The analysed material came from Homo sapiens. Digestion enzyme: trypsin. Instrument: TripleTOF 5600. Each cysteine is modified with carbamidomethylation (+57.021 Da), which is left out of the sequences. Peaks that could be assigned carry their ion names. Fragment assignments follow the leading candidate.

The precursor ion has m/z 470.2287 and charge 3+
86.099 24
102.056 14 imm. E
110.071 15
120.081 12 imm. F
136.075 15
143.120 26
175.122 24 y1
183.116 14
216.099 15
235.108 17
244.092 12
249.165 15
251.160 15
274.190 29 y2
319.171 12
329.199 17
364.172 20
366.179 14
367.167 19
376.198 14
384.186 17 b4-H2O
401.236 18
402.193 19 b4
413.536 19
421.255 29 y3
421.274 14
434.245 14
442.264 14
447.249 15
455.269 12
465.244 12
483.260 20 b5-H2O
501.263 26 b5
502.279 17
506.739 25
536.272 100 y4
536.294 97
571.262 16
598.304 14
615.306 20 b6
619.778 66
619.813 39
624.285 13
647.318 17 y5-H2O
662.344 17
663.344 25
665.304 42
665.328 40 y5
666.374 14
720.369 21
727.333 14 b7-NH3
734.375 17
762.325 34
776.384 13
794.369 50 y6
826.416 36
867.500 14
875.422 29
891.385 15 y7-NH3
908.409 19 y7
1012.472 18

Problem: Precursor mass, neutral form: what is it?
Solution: From (m/z − 1.00728) × 3 we get 1407.664 Da.

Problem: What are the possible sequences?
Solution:
1. QVSSVNEEDFVR | 99%

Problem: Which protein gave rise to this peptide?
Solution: Interleukin-6 receptor subunit beta (IL6ST, P40189), residues 836 to 847.

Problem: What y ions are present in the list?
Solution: y1, y2, y3, y4, y5, y6 and y7.